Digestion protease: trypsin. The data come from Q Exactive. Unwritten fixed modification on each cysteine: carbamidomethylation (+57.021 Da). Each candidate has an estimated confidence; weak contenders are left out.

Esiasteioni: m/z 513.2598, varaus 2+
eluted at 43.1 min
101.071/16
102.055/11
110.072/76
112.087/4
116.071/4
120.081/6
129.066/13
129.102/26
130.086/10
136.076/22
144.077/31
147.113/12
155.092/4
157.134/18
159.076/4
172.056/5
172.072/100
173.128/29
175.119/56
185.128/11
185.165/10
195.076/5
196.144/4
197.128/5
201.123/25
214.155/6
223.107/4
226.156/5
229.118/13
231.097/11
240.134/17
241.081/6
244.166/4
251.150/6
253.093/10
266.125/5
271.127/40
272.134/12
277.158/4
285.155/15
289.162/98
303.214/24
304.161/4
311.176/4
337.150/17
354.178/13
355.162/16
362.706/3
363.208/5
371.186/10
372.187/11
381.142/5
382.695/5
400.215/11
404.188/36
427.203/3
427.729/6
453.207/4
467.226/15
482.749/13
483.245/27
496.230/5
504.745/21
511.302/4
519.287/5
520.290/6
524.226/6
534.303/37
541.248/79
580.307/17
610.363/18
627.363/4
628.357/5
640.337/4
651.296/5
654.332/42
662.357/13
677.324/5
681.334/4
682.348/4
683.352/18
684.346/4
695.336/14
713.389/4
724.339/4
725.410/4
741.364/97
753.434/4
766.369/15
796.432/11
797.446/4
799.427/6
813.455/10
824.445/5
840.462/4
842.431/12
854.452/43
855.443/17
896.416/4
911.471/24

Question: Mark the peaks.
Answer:
175.12,y1 +R
289.16,y2 +N
404.19,y3 +D
541.25,y4 +H
271.13,y4(2+)
654.33,y5 +I
741.36,y6 +S
371.19,y6(2+)
854.45,y7 +L
427.73,y7(2+)
172.07,b1 +(carb)-Q
285.16,b2 +L
372.19,b3 +S
272.13,y2-NH3
524.23,y4-NH3
724.34,y6-NH3
354.18,b3-H2O
355.16,b3-NH3
144.08,a1
504.75,precursor-NH3(2+)
173.13,int(LS-CO)
201.12,int(LS)
251.15,int(IH)
253.09,int(HD)
453.21,int(SIHD)
101.07,Q immonium
110.07,H immonium
112.09,R-NH3 immonium

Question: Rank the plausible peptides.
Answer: {"(carb)-QLSIHDNR": 0.90}

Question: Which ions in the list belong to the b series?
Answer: b1, b2 and b3.